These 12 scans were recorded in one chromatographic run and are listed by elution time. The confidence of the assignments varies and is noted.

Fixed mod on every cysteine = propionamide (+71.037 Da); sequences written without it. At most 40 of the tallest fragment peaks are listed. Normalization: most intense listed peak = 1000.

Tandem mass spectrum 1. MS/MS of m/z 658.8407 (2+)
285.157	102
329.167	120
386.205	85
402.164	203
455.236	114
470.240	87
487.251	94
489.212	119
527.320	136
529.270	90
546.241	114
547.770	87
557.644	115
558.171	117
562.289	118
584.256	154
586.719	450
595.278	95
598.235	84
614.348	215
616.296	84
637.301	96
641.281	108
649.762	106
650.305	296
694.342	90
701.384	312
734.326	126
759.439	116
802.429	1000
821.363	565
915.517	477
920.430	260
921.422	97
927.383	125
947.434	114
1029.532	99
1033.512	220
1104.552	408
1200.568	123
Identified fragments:
402.164 → b4
527.320 → y5
614.348 → y6
616.296 → b6
701.384 → y7
802.429 → y8
915.517 → y9
Best match: SGEQITSSPVSPK - 0.90
Mods: none

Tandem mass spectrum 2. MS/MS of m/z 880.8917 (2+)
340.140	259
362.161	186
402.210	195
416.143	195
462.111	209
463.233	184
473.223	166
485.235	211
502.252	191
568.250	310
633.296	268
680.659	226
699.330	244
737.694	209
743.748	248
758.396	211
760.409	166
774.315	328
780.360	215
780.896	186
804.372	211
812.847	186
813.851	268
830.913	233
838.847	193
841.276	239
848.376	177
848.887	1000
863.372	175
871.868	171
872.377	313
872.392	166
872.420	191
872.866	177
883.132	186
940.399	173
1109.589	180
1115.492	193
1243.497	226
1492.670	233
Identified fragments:
340.140 → b3
568.250 → b5
633.296 → y5
848.887 → precursor-CH4SO²⁺
871.868 → precursor-H2O²⁺
872.377 → precursor-NH3²⁺
1243.497 → b11
1492.670 → y13
Best match: HMALDM[Oxidation]GNEIDTQNR - 0.90
Mods: oxidation on M6

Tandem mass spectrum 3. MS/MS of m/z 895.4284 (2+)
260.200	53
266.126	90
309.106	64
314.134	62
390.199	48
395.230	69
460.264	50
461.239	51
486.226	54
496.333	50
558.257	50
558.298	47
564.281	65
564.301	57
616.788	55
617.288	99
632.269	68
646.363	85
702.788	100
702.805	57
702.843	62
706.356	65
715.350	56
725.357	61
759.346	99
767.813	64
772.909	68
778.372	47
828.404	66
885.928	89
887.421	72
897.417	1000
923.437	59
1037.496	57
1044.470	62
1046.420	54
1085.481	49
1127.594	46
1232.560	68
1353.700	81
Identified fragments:
395.230 → y3
558.298 → y4
616.788 → b10²⁺
828.404 → b7
1085.481 → b9
1232.560 → b10
Best match: RANQQETEQFYFTK - 0.90
Mods: none

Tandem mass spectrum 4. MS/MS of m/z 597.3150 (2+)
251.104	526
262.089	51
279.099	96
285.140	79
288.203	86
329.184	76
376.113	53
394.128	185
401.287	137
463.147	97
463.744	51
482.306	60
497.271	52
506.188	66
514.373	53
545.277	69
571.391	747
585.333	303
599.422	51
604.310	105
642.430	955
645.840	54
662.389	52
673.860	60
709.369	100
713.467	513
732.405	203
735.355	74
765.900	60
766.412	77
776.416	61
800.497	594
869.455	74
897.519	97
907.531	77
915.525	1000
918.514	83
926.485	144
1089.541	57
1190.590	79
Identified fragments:
251.104 → a2
279.099 → b2
288.203 → y2
376.113 → b3-H2O
394.128 → b3
401.287 → y3
463.147 → b4-H2O
514.373 → y4
571.391 → y5
642.430 → y6
713.467 → y7
800.497 → y8
897.519 → y9-H2O
915.525 → y9
Best match: DYDSAAGLLIR - 0.99
Mods: none

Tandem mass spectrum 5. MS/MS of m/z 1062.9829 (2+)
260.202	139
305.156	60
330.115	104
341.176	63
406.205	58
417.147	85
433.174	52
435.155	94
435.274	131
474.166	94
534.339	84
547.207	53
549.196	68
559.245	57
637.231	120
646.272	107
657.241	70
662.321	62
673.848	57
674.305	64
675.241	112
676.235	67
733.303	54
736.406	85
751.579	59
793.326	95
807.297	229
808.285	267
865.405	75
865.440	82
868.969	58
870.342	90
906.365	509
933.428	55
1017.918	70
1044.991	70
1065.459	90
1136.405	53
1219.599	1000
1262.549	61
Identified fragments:
305.156 → y2-NH3
330.115 → b3-H2O
417.147 → b4-H2O
435.155 → b4
435.274 → y3
474.166 → b5-H2O
534.339 → y4
549.196 → b6
675.241 → b8-H2O
736.406 → y6
807.297 → b10
865.440 → y7
906.365 → b11
1219.599 → y10
Best match: [Acetyl]-AM[Oxidation]SSGGSGGGVPEQEDSVLFR - 0.90
Mods: acetylation on the N-terminus and oxidation on M2

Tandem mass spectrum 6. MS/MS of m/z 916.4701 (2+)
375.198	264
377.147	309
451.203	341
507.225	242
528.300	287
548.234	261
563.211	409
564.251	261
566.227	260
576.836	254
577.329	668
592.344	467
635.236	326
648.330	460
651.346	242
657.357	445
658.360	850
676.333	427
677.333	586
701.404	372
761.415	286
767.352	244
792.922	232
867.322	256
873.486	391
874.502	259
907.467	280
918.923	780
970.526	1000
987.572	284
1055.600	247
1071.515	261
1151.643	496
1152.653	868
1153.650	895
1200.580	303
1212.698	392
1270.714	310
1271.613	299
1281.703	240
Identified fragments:
377.147 → b3
563.211 → b5
648.330 → y6
761.415 → y7
874.502 → y8
907.467 → precursor-H2O²⁺
987.572 → y9
1071.515 → b10
1212.698 → y11
1271.613 → b12
Best match: TM[Oxidation]QGEGPQLLLSEAVSR - 0.99
Mods: oxidation on M2

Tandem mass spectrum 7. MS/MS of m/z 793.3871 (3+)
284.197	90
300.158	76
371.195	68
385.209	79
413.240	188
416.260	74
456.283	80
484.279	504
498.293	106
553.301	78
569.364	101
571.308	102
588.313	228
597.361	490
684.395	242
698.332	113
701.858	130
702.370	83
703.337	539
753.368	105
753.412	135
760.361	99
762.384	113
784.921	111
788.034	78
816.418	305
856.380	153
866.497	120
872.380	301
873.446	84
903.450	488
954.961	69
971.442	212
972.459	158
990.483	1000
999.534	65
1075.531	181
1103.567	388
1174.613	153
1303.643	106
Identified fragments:
698.332 → y6
753.368 → y13-NH3²⁺
856.380 → b7
872.380 → y7
971.442 → y8
Best match: TDKNYSFPLNNLVCSYDSVK - 0.60; other - 0.40
Likely co-fragmented peptide: LAVEALSSLDGDLAGR [z=2] - b3 284.197, b4 413.240, y4 416.260, b5 484.279, y6 588.313, b6 597.361, b7 684.395, y7 703.337, y8 816.418, y9 903.450, y10 990.483, b10 999.534, y11 1103.567, y12 1174.613, y13 1303.643

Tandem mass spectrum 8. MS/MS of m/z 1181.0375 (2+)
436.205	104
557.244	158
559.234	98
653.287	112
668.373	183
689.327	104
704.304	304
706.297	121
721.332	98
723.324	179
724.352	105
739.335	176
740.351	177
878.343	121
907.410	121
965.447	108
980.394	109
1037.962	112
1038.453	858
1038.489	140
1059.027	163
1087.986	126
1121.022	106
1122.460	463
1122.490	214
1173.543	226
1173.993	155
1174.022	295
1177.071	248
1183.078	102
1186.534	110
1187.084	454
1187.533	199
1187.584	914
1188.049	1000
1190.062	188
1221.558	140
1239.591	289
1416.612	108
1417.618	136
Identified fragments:
668.373 → b6
704.304 → y6
878.343 → y7
1038.453 → y17²⁺
1087.986 → y18²⁺
1122.460 → y9
1221.558 → y10
1239.591 → b11
Best match: SVVPWVNDQDVPFCPDCGNK - 0.90
Mods: only the fixed ones

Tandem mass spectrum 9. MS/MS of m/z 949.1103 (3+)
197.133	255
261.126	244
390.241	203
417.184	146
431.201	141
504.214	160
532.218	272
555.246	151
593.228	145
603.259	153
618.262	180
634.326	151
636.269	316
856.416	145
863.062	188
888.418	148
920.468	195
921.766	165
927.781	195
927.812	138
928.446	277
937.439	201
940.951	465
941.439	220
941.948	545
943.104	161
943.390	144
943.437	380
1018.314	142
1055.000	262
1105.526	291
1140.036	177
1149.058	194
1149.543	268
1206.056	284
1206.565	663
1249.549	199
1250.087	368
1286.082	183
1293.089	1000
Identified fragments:
261.126 → b2
390.241 → y4
417.184 → b4-H2O
532.218 → b5-NH3
618.262 → b6-H2O
636.269 → b6
940.951 → y16²⁺
943.104 → precursor-H2O³⁺
943.437 → precursor-NH3³⁺
1055.000 → y18²⁺
1105.526 → y19²⁺
1140.036 → y20-H2O²⁺
1149.058 → y20²⁺
1206.056 → y21²⁺
1206.565 → y21²⁺ M+1
1293.089 → y23²⁺
Best match: LM[Oxidation]SSNSTDLPLNIECFMNDKDVSGK - 0.90
Mods: oxidation on M2

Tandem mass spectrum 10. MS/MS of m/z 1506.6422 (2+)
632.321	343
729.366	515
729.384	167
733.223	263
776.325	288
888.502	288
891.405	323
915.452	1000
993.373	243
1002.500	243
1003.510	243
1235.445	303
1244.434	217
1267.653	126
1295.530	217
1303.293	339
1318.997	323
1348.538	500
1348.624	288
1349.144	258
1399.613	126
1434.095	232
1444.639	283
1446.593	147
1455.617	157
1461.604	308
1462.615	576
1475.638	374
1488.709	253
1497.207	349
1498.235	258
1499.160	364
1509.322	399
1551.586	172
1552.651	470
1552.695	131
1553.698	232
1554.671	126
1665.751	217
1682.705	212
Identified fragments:
632.321 → y5
729.384 → y6
776.325 → y12²⁺
915.452 → y7
1002.500 → y8
1003.510 → y8 M+1
1235.445 → b10
1348.538 → b11
1461.604 → b12
Best match: SQM[Oxidation]YSTDYDQILPDCYSWPEEVQK - 0.90
Mods: oxidation on M3

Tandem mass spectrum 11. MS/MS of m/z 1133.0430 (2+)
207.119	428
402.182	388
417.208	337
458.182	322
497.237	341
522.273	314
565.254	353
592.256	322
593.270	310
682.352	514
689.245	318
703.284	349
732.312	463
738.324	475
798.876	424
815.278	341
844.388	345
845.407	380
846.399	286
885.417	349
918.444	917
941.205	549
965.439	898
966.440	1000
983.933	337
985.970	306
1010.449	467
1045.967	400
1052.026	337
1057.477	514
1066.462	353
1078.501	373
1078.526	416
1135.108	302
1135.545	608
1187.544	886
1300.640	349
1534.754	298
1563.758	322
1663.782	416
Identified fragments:
402.182 → b3
965.439 → y9
966.440 → y9 M+1
1078.526 → y10
1187.544 → b10
1300.640 → b11
1534.754 → y14
Best match: CVQEAEETLLIDIASNSGCK - 0.60; other - 0.40

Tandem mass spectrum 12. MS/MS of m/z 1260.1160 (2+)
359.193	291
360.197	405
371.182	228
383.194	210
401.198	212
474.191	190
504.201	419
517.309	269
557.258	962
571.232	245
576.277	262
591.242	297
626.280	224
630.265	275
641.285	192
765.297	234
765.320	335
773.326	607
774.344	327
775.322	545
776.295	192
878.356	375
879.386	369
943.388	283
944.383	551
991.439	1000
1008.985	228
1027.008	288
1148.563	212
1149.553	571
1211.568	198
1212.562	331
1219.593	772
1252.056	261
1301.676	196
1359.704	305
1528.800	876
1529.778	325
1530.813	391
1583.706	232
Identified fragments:
359.193 → y3
383.194 → b4-H2O
401.198 → b4
557.258 → b6-H2O
878.356 → b8
991.439 → b9
1148.563 → y10
1219.593 → y11
1528.800 → y14
Best match: [Acetyl]-AISSSSCELPLVAVCQVTSTPDK - 0.90
Mods: acetylation on the N-terminus

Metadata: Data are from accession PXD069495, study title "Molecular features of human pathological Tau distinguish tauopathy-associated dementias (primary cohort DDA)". This one is from Homo sapiens. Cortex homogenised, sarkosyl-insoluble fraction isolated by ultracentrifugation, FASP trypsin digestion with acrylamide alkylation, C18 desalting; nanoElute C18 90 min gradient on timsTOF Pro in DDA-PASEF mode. The sample: material: cerebral cortex; clinical group: chronic traumatic encephalopathy; extract: sarkosyl-insoluble fraction. Proteolysis: trypsin. The experiment used timsTOF Pro as its mass spectrometer.